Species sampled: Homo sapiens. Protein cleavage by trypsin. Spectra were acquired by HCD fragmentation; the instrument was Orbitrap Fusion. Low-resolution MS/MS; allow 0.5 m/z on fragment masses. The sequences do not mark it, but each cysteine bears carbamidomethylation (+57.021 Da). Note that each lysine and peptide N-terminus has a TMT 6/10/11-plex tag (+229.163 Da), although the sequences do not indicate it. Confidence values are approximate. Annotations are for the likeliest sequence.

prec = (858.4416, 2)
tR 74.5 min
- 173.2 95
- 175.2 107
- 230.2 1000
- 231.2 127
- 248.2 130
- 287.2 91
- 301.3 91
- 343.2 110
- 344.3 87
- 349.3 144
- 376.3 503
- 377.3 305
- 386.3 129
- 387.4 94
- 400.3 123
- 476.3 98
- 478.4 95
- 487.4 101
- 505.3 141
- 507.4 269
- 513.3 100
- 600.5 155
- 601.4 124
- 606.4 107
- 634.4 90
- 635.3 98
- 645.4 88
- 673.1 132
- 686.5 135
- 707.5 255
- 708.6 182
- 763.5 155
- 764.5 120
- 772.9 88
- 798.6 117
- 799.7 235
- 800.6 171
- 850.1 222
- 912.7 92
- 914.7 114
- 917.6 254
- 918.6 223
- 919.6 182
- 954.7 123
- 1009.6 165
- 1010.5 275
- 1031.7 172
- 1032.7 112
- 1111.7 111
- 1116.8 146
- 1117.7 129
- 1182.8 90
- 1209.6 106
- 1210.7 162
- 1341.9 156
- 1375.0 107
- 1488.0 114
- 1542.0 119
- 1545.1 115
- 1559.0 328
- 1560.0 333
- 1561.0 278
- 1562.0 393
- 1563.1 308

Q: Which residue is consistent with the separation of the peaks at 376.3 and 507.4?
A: The observed gap, 131.1, agrees with the residue mass of methionine (M), 131.0.

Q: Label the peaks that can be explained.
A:
y1 +K	376.3
y2 +M	507.4
y4 +TV	707.5
b2 +FQ	505.3
b3 +E	634.4
b4 +E	763.5
b6 +MD	1009.6
b8 +TV	1209.6
b2-H2O	487.4
a1	349.3
y3 or a3	606.4

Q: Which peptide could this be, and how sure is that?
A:
  FQEEMDTVMK (prob. 99%)

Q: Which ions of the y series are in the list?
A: y1, y2 and y4.

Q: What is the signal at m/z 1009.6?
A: m/z 1009.6 represents b6, namely the first 6 residues (FQEEMD), charge 1+.

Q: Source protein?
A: Nucleolar GTP-binding protein 2 (GNL2, Q13823), residues 95 to 104.